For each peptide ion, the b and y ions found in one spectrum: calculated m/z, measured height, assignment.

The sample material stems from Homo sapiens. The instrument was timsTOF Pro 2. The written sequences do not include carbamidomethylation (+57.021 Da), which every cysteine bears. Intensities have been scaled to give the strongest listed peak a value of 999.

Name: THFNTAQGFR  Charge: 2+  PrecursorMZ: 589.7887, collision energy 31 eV
> m/z: 386.182 Int.: 999 (b3)
> m/z: 500.225 Int.: 925 (b4)
> m/z: 507.267 Int.: 912 (y4)
> m/z: 578.305 Int.: 463 (y5)
> m/z: 601.273 Int.: 483 (b5)
> m/z: 672.310 Int.: 510 (b6)
> m/z: 679.352 Int.: 516 (y6)
> m/z: 793.395 Int.: 644 (y7)
> m/z: 940.464 Int.: 965 (y8)
> m/z: 1077.522 Int.: 557 (y9)

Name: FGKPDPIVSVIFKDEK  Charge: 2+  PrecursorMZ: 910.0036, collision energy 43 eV
> m/z: 276.155 Int.: 779 (y2)
> m/z: 333.192 Int.: 649 (b3)
> m/z: 391.182 Int.: 999 (y3)
> m/z: 430.245 Int.: 435 (b4)
> m/z: 519.277 Int.: 587 (y4)
> m/z: 545.272 Int.: 559 (b5)
> m/z: 666.346 Int.: 299 (y5)
> m/z: 755.409 Int.: 372 (b7)
> m/z: 878.498 Int.: 141 (y7)
> m/z: 941.509 Int.: 474 (b9)
> m/z: 965.530 Int.: 553 (y8)
> m/z: 1064.599 Int.: 773 (y9)
> m/z: 1153.662 Int.: 570 (b11)
> m/z: 1274.735 Int.: 536 (y11)
> m/z: 1300.730 Int.: 474 (b12)
> m/z: 1486.815 Int.: 215 (y13)
> m/z: 1543.852 Int.: 643 (b14)

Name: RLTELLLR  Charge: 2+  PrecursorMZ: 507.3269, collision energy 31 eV
> m/z: 401.287 Int.: 557 (y3)
> m/z: 500.283 Int.: 415 (b4)
> m/z: 514.371 Int.: 447 (y4)
> m/z: 613.367 Int.: 465 (b5)
> m/z: 726.451 Int.: 999 (b6)
> m/z: 744.461 Int.: 616 (y6)
> m/z: 839.535 Int.: 575 (b7)
> m/z: 857.545 Int.: 420 (y7)

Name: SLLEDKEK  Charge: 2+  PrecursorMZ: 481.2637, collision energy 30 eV
> m/z: 314.207 Int.: 468 (b3)
> m/z: 404.250 Int.: 430 (y3)
> m/z: 519.277 Int.: 924 (y4)
> m/z: 558.277 Int.: 558 (b5)
> m/z: 648.320 Int.: 685 (y5)
> m/z: 761.404 Int.: 574 (y6)
> m/z: 815.415 Int.: 999 (b7)

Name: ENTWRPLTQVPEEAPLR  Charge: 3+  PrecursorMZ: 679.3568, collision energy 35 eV
> m/z: 244.093 Int.: 726 (b2)
> m/z: 344.164 Int.: 774 (b5^2+)
> m/z: 385.256 Int.: 523 (y3)
> m/z: 392.690 Int.: 803 (b6^2+)
> m/z: 406.219 Int.: 999 (y7^2+)
> m/z: 455.753 Int.: 450 (y8^2+)
> m/z: 456.293 Int.: 87 (y4)
> m/z: 563.786 Int.: 723 (b9^2+)
> m/z: 585.336 Int.: 480 (y5)
> m/z: 613.320 Int.: 436 (b10^2+)
> m/z: 687.321 Int.: 654 (b5)
> m/z: 714.378 Int.: 705 (y6)
> m/z: 753.425 Int.: 581 (y13^2+)
> m/z: 811.431 Int.: 516 (y7)
> m/z: 846.465 Int.: 312 (y14^2+)
> m/z: 897.458 Int.: 483 (b7)
> m/z: 910.499 Int.: 654 (y8)
> m/z: 998.505 Int.: 338 (b8)
> m/z: 1038.558 Int.: 200 (y9)
> m/z: 1126.564 Int.: 654 (b9)
> m/z: 1225.632 Int.: 254 (b10)

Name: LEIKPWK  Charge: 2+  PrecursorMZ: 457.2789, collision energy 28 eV
> m/z: 243.134 Int.: 423 (b2)
> m/z: 333.192 Int.: 194 (y2)
> m/z: 430.245 Int.: 706 (y3)
> m/z: 558.340 Int.: 999 (y4)
> m/z: 581.366 Int.: 498 (b5)
> m/z: 671.424 Int.: 819 (y5)
> m/z: 767.445 Int.: 648 (b6)
> m/z: 800.466 Int.: 603 (y6)